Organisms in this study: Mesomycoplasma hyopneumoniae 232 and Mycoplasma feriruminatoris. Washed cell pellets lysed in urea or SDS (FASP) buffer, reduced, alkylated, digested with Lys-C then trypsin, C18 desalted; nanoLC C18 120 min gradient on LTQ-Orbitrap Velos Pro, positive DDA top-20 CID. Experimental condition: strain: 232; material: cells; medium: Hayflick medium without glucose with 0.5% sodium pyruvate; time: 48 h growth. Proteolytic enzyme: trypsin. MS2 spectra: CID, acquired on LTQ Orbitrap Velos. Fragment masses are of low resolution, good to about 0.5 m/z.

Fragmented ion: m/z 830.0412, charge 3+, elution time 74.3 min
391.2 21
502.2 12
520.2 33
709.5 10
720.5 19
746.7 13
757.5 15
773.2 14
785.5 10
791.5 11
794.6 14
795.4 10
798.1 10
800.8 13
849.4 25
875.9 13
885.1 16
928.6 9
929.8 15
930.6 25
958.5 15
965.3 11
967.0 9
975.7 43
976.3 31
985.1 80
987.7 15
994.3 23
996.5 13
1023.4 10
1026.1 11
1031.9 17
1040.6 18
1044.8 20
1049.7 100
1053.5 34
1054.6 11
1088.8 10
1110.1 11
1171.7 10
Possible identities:
1) TNNGQQM[+15.9949]GQTGSSQGFESLEPFK | 0.90
Mods: oxidation on M7
Molecular formula: C103H158N30O40S
Calculated monoisotopic mass: 2487.0972 Da
Intensity explained: 62%
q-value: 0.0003
Source protein: P146 adhesin like-protein, p97 paralog (p146, Q5ZZM3)
Protein's organism: Mesomycoplasma hyopneumoniae
Observed mass: 2487.102 Da
Residues the ladder does not order: T1-Q5, Q6-Q9, T10-Q14, P21-F22
Identified fragments: 391.2 (y3), 520.2 (y4), 720.5 (y6), 849.4 (y7), 996.5 (y8), 1053.5 (y9), 757.5 (y14++), 987.7 (y18++), 746.7 (b15++), 885.1 (b17++), 928.6 (b18++), 985.1 (b19++), 1049.7 (b20++), 1171.7 (b22++), 502.2 (y4-H2O), 709.5 (b14-H2O++), 875.9 (b17-H2O++), 1040.6 (b20-H2O++), 976.3 (b19-H2O++ or b19-NH3++), 1054.6 (y9 13C)